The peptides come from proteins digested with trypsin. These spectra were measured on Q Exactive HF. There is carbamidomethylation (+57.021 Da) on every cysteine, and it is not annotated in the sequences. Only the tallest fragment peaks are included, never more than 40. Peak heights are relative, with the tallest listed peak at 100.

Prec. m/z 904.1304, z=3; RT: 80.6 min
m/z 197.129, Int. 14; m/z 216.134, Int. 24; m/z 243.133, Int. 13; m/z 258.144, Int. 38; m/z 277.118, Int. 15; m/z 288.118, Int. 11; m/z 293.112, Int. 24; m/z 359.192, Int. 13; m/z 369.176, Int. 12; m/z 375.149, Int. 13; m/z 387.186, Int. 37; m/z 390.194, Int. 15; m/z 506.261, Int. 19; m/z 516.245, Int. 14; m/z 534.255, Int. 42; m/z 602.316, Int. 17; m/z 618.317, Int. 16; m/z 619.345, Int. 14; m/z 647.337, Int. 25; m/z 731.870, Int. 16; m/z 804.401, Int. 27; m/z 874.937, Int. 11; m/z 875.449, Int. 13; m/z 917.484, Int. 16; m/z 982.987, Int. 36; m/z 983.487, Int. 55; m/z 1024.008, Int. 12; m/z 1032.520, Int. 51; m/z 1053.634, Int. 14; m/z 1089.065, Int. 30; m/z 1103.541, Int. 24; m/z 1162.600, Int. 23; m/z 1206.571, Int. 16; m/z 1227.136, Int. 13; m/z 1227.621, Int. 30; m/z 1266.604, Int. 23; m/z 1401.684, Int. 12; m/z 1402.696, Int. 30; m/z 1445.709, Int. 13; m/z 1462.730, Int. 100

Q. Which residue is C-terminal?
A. Lysine, symbol K.

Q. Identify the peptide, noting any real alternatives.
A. SGIEFIVSEASKPVYGEIWNNKDK
P(correct): 0.99

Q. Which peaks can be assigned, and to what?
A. [(197.129, "int(PV)"), (216.134, "int(SK)"), (243.133, "int(IE)"), (258.144, "b3+"), (277.118, "int(EF)"), (288.118, "int(SEA)"), (359.192, "a4+"), (369.176, "b4-H2O+"), (375.149, "int(SEAS)"), (387.186, "b4+"), (506.261, "a5+"), (516.245, "b5-H2O+"), (534.255, "b5+"), (618.317, "y5+"), (619.345, "a6+"), (647.337, "b6+"), (731.870, "y12++"), (804.401, "y6+"), (874.937, "y15++"), (917.484, "y7+"), (982.987, "y17++"), (983.487, "y17++ iso1"), (1024.008, "y18-NH3++"), (1032.520, "y18++"), (1089.065, "y19++"), (1103.541, "y9+"), (1162.600, "y20++"), (1227.136, "y21++"), (1266.604, "y10+"), (1445.709, "y12-NH3+"), (1462.730, "y12+")]